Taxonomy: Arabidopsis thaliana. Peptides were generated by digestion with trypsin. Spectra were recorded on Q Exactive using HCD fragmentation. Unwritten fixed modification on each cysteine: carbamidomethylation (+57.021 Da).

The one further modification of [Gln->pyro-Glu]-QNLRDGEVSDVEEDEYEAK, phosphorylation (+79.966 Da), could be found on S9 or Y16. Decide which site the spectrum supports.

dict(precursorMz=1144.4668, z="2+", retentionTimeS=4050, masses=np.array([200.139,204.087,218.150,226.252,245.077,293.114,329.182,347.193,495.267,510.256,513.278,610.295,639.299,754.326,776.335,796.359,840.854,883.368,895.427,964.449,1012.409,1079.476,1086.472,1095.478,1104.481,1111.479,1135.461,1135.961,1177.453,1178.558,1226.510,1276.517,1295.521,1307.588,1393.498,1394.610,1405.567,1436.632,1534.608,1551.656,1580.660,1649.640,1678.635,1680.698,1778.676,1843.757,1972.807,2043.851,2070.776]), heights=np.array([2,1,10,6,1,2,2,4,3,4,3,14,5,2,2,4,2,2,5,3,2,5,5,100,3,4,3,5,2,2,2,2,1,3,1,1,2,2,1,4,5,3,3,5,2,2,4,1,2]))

Ion(s) y4 at 510.256, y5 at 639.299 and y9 at 1111.479: match for S9, no match for Y16. The modification is placed on S9, which gives [Gln->pyro-Glu]-QNLRDGEVS[Phospho]DVEEDEYEAK.

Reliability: firm
Marked peaks: 1095.478 -> parent-H3PO4 2+, 610.295 -> b5, 218.150 -> y2, 639.299 -> y5, 1079.476 -> b10-H3PO4, 1135.961 -> parent-NH3 2+, 1580.660 -> y14-H3PO4, 1680.698 -> b15-H3PO4, 895.427 -> b8, 796.359 -> b7, 1551.656 -> b14-H3PO4, 510.256 -> y4, 1111.479 -> y9, 1972.807 -> b17-H3PO4, 347.193 -> y3, 1678.635 -> y14, 1307.588 -> b12-H3PO4, 1135.461 -> parent-H2O 2+, 495.267 -> b4, 964.449 -> b9-H3PO4, 1649.640 -> b14, 754.326 -> y6, 1012.409 -> y8, 883.368 -> y7, 329.182 -> y3-H2O, 1436.632 -> b13-H3PO4, 293.114 -> internal EY, 1226.510 -> y10, 2070.776 -> b17, 1276.517 -> b11, 1778.676 -> b15, 1843.757 -> b16-H3PO4, 1405.567 -> b12, 200.139 -> y2-H2O, 1177.453 -> b10, 776.335 -> b14-H3PO4 2+, 840.854 -> b15-H3PO4 2+, 1534.608 -> b13, 2043.851 -> b18-H3PO4, 245.077 -> internal ED, 1295.521 -> y11-H3PO4, 1393.498 -> y11